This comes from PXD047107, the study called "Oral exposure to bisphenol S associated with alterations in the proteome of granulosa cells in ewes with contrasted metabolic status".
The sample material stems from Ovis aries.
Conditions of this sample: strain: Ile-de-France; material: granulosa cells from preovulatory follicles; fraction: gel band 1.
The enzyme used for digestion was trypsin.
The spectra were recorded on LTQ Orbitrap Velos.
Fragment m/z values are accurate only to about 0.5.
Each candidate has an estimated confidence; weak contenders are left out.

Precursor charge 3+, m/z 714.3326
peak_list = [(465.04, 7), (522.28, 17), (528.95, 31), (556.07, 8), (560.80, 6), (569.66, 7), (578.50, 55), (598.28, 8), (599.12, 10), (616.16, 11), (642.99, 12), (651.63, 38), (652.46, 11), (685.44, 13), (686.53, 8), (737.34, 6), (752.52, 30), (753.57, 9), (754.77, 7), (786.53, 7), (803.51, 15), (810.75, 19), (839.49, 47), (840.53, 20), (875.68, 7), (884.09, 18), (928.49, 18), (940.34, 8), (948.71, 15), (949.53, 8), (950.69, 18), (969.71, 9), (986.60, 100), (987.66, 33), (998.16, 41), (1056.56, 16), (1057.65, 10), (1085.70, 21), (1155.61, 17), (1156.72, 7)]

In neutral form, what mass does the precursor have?
By the relation M = (m/z − 1.00728) × 3, M is 2139.976 Da.

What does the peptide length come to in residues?
Residue count: 18.

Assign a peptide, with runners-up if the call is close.
AHYEDSPQQVFSTEFEVK - confident, 99%

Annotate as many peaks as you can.
y4+ 522.28
y6+ 752.52
y7+ 839.49
y8+ 986.60
y9+ 1085.70
b8+ 928.49
b8++ 465.04
b9+ 1056.56
b9++ 528.95
b10+ 1155.61
b10++ 578.50
b14++ 810.75
b15++ 884.09
b16++ 948.71
b17++ 998.16
b11-H2O++ 642.99
y5+ or b11++ 651.63
y6+ isotope 753.57
y7+ isotope 840.53
y8+ isotope 987.66
b9+ isotope 1057.65
b10+ isotope 1156.72